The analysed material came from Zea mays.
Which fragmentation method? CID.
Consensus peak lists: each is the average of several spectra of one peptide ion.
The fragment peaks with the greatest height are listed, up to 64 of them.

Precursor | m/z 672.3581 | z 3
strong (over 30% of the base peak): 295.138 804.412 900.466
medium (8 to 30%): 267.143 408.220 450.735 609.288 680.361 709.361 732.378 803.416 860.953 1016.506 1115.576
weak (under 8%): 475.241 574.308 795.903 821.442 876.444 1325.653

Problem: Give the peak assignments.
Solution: 475.241: y4 | 574.308: y5 +V | 732.378: y7 +GT | 803.416: y8 +A | 900.466: y9 +P | 450.735: y9^2 | 1325.653: y13 | 804.412: y16^2 +PGK | 860.953: y17^2 +I | 295.138: b2 +FF | 408.220: b3 +I | 1016.506: b9 | 1115.576: b10 +V | 795.903: y16-NH3^2 | 267.143: a2 | 609.288: PGKPDN internal

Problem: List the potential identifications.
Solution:
1. FFIPGKPDNVPAGTVVDNK (confident, 99%)

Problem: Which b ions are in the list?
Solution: b2, b3, b9 and b10.

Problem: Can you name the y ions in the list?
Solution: y4, y5, y7, y8, y9, y13, y16 and y17.